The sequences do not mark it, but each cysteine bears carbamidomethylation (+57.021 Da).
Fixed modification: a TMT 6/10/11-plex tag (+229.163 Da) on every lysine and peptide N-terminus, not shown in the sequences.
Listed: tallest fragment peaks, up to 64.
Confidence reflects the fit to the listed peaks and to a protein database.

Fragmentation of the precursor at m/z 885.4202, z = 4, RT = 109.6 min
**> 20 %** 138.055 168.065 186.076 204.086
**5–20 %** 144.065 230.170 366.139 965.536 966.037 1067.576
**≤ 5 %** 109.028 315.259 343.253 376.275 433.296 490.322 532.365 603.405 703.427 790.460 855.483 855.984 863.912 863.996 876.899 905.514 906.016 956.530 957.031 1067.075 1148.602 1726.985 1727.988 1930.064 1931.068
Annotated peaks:
138.055 → oxonium HexNAc fragment
204.086 → oxonium HexNAc
168.065 → oxonium HexNAc-2H2O
186.076 → oxonium HexNAc-H2O
966.037 → Y1++ isotope
366.139 → oxonium HexHexNAc
144.065 → oxonium HexNAc fragment
965.536 → Y1++
230.170 → intact tag
1067.576 → Y2++ isotope
433.296 → y2
863.996 → Y0++
343.253 → b1
1931.068 → Y1 isotope
1067.075 → Y2++
490.322 → b2
603.405 → b3
376.275 → y1
1930.064 → Y1
1727.988 → Y0 isotope
790.460 → y6
703.427 → y5
1726.985 → Y0
315.259 → a1
532.365 → y3
Candidates:
#1 LFLGNYSGNVGK, glycosylated (about 1810 Da of glycan, composition uncertain), taking the precursor as the M+2 isotope peak 0.90
Precursor neutral mass: 3537.652 Da

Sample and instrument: Origin (species): Mus musculus. The proteins underwent trypsin digestion. Instrument = Q Exactive; fragmentation = HCD.